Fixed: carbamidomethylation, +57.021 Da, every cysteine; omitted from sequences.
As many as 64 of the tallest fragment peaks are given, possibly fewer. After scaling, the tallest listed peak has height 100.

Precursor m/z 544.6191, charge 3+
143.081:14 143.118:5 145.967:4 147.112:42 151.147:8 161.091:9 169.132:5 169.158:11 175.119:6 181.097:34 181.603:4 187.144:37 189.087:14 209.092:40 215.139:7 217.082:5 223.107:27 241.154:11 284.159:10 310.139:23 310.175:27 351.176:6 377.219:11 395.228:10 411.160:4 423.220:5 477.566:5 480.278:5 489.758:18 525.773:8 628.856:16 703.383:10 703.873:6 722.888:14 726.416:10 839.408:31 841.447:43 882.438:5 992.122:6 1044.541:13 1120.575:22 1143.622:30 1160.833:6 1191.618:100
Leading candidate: EPTLAAAHN[Deamidated]FVGLYK
How sure: confident
Elemental formula: C76H114N18O22
Calculated monoisotopic mass: 1630.8355 Da
Precursor error: -0.0 ppm
Matched intensity: 56%
Source protein: glutamate--tRNA ligase (ears-1, Q23315)
Location: 147-161
Protein's organism: Caenorhabditis elegans
Neutral mass: 1630.835 Da
Stretches of unproven order: E1-P2, T3-L4, F10-V11, G12-L13
Fragment assignments:
143.081 14 AA internal
143.118 5 ?
145.967 4 ?
147.112 42 y1
151.147 8 ?
161.091 9 ?
169.132 5 ?
169.158 11 ?
175.119 6 ?
181.097 34 ?
181.603 4 ?
187.144 37 TL-CO internal
189.087 14 ?
209.092 40 b2-H2O
215.139 7 TL internal
217.082 5 ?
223.107 27 ?
241.154 11 ?
284.159 10 ?
310.139 23 b3-H2O
310.175 27 y2
351.176 6 AAAH internal
377.219 11 ?
395.228 10 ?
411.160 4 ?
423.220 5 b4-H2O
477.566 5 ?
480.278 5 y4
489.758 18 y8^2
525.773 8 ?
628.856 16 ?
703.383 10 y13^2
703.873 6 ?
722.888 14 ?
726.416 10 y6
839.408 31 ?
841.447 43 y7
882.438 5 ?
992.122 6 ?
1044.541 13 ?
1120.575 22 y10
1143.622 30 ?
1160.833 6 ?
1191.618 100 y11

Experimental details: The sample under study is from Caenorhabditis elegans. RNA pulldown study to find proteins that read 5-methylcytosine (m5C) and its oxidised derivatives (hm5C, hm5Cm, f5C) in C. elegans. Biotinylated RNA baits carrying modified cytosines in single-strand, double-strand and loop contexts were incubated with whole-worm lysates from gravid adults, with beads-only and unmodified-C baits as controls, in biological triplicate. Conditions of this sample: material: whole worm lysate, RNA bait pulldown; time: gravid adult; medium: NGM plates with E. coli HB101. Proteins were cut into peptides with trypsin. Tandem mass spectra were obtained on Q Exactive. The peak lists were processed by MaxQuant, which moves fragments of known charge to their 1+ m/z.